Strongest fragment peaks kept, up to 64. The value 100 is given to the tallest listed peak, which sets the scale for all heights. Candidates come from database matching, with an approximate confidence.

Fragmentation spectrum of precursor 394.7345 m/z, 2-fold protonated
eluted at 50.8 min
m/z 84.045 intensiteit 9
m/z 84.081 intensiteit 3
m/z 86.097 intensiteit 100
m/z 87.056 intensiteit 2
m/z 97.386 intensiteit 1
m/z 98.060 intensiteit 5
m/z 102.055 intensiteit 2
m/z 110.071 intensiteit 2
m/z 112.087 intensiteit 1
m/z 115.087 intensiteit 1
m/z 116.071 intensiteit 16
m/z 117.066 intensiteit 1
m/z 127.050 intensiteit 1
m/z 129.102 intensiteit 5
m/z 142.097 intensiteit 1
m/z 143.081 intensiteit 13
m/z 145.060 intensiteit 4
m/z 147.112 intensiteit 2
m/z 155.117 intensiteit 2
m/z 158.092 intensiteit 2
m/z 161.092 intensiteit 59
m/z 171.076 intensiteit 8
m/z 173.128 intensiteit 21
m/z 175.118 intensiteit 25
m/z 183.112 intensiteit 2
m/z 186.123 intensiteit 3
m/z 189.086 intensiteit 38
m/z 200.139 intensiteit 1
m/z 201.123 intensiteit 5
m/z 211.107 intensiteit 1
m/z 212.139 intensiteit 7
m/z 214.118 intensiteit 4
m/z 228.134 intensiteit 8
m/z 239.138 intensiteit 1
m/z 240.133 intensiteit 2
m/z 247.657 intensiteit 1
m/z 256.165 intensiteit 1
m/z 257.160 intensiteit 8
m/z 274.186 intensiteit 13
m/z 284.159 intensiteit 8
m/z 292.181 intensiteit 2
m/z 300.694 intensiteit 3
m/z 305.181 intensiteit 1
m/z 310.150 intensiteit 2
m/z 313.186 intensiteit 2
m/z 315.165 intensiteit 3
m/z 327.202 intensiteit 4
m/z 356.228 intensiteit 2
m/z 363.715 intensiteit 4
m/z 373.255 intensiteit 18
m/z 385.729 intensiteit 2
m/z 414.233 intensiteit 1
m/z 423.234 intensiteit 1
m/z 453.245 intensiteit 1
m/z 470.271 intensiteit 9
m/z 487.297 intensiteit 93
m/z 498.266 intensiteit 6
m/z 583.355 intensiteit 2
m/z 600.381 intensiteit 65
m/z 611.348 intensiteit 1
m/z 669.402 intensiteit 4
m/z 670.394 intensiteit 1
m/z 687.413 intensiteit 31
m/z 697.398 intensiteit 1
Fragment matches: {"y1": 175.118, "y2": 274.186, "y3": 373.255, "y4": 487.297, "y5": 600.381, "y5²⁺": 300.694, "y6": 687.413, "b2": 189.086, "y1-NH3": 158.092, "y2-NH3": 257.160, "y3-NH3": 356.228, "y4-NH3": 470.271, "y5-NH3": 583.355, "y5-NH3²⁺": 292.181, "y6-H2O": 669.402, "b2-H2O": 171.076, "b3-H2O": 284.159, "a2": 161.092, "parent-H2O²⁺": 385.729, "int. SI-CO": 173.128, "int. SI-H2O": 183.112, "int. NV-CO": 186.123, "int. IN-CO": 200.139, "int. SI": 201.123, "int. NV": 214.118, "int. IN": 228.134, "int. NVV": 313.186, "int. SIN": 315.165, "int. INV": 327.202, "int. SINV": 414.233, "Imm-L/I": 86.097, "Imm-N": 87.056, "Imm-R-NH3": 112.087}
Ranked matches:
* TSINVVR (99%)
Modifications: none
Chemical formula: C33H61N11O11
Theoretical neutral mass: 787.4552 Da
Share of listed intensity explained: 84%
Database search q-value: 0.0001
Order not shown by the fragments: none

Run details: Material from Homo sapiens was analysed. Conditions of this sample: material: liver tissue; extract: insoluble fraction (RIPA pellet re-extraction). The proteins underwent trypsin digestion. The mass spectrometer used was Q Exactive Plus, with HCD as the fragmentation method.